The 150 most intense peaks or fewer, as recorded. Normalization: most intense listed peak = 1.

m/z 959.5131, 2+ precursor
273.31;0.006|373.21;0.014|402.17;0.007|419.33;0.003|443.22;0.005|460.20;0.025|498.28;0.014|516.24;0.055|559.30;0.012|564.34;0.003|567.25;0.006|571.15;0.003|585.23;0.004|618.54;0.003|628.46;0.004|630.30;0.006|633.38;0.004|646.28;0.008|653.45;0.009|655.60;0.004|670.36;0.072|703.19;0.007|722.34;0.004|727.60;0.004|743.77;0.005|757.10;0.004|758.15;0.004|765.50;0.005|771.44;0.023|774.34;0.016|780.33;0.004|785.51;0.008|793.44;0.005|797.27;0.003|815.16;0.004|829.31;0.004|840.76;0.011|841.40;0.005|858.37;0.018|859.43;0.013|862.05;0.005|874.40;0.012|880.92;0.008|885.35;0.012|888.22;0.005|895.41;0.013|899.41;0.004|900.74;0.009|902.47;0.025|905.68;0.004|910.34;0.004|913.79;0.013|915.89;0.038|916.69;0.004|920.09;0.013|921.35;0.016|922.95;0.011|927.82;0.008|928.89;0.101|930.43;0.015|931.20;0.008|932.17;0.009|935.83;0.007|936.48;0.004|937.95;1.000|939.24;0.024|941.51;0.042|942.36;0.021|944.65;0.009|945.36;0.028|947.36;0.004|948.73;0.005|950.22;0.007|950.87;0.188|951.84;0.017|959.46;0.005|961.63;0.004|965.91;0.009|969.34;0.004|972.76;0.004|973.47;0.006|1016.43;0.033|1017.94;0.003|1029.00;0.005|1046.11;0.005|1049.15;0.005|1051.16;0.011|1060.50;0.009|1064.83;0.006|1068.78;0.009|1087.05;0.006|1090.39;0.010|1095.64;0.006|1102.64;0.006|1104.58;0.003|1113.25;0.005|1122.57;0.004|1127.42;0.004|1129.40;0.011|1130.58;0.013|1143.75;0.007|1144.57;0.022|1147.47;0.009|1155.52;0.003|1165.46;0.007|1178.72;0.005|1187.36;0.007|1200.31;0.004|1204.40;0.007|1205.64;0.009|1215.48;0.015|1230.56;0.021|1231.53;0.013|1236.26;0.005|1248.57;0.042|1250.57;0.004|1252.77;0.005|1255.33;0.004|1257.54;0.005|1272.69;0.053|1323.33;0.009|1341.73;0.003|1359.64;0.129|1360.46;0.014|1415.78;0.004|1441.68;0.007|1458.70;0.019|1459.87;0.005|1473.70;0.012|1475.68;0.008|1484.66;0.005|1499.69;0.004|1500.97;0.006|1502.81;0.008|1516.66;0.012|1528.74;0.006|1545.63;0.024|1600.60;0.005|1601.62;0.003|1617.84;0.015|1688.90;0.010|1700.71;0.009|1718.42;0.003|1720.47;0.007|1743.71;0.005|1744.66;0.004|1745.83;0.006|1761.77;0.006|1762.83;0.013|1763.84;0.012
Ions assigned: 460.20 is y4; 670.36 is y6; 771.44 is y7; 945.36 is y9; 1016.43 is y10; 1144.57 is y11; 1272.69 is y13; 1359.64 is y14; 902.47 is b7; 1248.57 is b11; 1545.63 is b14; 1230.56 is b11-H2O; 1360.46 is y14 M+1
Assignment: [+229.1629]-ATR[+0.9840]SGAQASSTPLSPTR, probable, 90%
Calculated mass: 1917.0119 Da
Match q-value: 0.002
Order not shown by the fragments: A1-R3, G5-A6, P12-L13, P15-R17

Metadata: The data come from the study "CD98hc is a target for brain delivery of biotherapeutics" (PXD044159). Sample species: Homo sapiens. Proteolytic enzyme: trypsin. Data were collected with CID fragmentation on Orbitrap Fusion. Fragment m/z values are accurate only to about 0.5.